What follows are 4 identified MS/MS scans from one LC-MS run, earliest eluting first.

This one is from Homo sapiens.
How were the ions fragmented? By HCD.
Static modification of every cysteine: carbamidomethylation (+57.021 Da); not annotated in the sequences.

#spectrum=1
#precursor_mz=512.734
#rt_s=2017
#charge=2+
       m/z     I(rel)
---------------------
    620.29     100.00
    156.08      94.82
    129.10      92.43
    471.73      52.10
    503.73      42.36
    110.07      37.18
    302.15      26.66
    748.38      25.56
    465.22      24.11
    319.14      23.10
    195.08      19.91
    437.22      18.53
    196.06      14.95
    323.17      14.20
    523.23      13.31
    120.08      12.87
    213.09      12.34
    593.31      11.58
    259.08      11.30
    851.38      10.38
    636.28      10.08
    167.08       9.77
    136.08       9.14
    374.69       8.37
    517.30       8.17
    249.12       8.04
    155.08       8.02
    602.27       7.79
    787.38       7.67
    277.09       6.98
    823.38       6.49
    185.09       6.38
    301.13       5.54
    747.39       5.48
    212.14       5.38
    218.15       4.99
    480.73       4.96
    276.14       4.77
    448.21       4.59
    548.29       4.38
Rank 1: EM[Oxidation]KPGFYH
Confidence: 0.99
Other candidates: none found
Protein: Heparan sulfate 2-O-sulfotransferase 1 (HS2ST1, Q7LGA3) | Position in protein: 133-140
Assignments: {"y1": 156.08, "y2": 319.14, "y4": 523.23, "y5": 620.29, "y6": 748.38, "y6 2+": 374.69, "y7 2+": 448.21, "b2": 277.09, "y2-H2O": 301.13, "b2-CH4SO": 213.09, "b2-H2O": 259.08, "b7-H2O": 851.38, "p-H2O 2+": 503.73, "internal PG": 155.08, "internal M[Oxidation]K": 276.14, "internal PGF": 302.15, "internal PGFY": 465.22, "immonium H": 110.07, "immonium F": 120.08, "immonium Y": 136.08}

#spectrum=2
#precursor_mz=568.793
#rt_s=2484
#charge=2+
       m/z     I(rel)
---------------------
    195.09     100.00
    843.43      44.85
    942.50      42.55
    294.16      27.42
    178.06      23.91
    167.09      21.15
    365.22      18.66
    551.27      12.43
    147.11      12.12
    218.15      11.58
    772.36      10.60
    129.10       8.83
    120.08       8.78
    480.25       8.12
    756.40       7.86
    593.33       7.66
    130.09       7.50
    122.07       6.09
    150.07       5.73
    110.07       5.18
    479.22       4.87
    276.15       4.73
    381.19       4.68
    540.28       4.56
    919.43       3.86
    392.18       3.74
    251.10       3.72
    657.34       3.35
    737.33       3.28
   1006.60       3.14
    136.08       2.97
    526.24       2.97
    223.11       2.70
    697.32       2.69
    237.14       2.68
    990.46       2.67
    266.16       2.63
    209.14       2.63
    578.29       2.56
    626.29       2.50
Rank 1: GHVSYLDFAK
Confidence: 0.99
Other candidates: none found
Protein: Heparan sulfate 2-O-sulfotransferase 1 (HS2ST1, Q7LGA3) | Position in protein: 141-150
Assignments: {"y1": 147.11, "y2": 218.15, "y3": 365.22, "y4": 480.25, "y5": 593.33, "y6": 756.40, "y7": 843.43, "y8": 942.50, "y9 2+": 540.28, "b2": 195.09, "b3": 294.16, "b4": 381.19, "b6": 657.34, "b7": 772.36, "b8": 919.43, "b9": 990.46, "y1-H2O": 129.10, "y1-NH3": 130.09, "b3-H2O": 276.15, "b5-H2O": 526.24, "a2": 167.09, "a3": 266.16, "internal HV-CO": 209.14, "internal SY-CO": 223.11, "internal HV": 237.14, "internal SY": 251.10, "internal YLD": 392.18, "internal SYLD": 479.22, "immonium H": 110.07, "immonium F": 120.08, "immonium Y": 136.08}

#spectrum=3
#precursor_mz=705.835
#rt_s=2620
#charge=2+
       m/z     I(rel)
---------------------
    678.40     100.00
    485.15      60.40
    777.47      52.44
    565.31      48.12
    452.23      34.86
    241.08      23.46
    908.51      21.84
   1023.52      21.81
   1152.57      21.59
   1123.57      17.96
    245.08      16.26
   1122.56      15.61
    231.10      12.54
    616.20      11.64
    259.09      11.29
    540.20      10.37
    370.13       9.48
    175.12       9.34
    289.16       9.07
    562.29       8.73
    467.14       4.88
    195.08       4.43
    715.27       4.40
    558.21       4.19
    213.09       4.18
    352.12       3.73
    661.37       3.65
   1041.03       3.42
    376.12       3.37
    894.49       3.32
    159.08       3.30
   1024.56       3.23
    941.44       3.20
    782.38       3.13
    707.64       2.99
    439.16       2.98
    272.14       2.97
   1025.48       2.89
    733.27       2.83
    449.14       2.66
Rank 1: EEEDMVIIYNR
Confidence: 0.99
Other candidates: none found
Protein: Heparan sulfate 2-O-sulfotransferase 1 (HS2ST1, Q7LGA3) | Position in protein: 70-80
Assignments: {"y1": 175.12, "y2": 289.16, "y3": 452.23, "y4": 565.31, "y5": 678.40, "y6": 777.47, "y7": 908.51, "y8": 1023.52, "y9": 1152.57, "b2": 259.09, "b6": 733.27, "y2-NH3": 272.14, "y5-NH3": 661.37, "b2-H2O": 241.08, "b3-H2O": 370.13, "b4-H2O": 485.15, "b5-H2O": 616.20, "b6-H2O": 715.27, "b8-H2O": 941.44, "a2": 231.10, "internal ED": 245.08, "internal EDM": 376.12}

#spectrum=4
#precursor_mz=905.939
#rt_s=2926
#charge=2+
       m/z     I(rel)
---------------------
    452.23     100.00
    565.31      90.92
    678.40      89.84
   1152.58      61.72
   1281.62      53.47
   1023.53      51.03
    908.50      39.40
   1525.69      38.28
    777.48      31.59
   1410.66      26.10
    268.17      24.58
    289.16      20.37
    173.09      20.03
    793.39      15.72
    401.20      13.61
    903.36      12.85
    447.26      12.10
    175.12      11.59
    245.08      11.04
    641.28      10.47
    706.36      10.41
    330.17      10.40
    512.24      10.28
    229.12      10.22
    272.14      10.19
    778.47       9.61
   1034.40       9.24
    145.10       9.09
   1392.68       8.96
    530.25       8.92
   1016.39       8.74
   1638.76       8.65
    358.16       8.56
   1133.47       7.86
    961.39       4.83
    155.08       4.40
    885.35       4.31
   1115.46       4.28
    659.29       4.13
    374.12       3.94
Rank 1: ATLDEEEDMVIIYNR
Confidence: 0.99
Other candidates: none found
Protein: Heparan sulfate 2-O-sulfotransferase 1 (HS2ST1, Q7LGA3) | Position in protein: 66-80
Assignments: {"y1": 175.12, "y2": 289.16, "y3": 452.23, "y4": 565.31, "y5": 678.40, "y7": 908.50, "y8": 1023.53, "y9": 1152.58, "y10": 1281.62, "y11": 1410.66, "y12": 1525.69, "y13": 1638.76, "b2": 173.09, "b4": 401.20, "b5": 530.25, "b6": 659.29, "b8": 903.36, "b9": 1034.40, "b10": 1133.47, "y2-NH3": 272.14, "b2-H2O": 155.08, "b3-H2O": 268.17, "b5-H2O": 512.24, "b6-H2O": 641.28, "b8-H2O": 885.35, "b9-H2O": 1016.39, "b10-H2O": 1115.46, "a2": 145.10, "internal LD": 229.12, "internal DE": 245.08, "internal TLD": 330.17, "internal LDE": 358.16, "internal DEE": 374.12}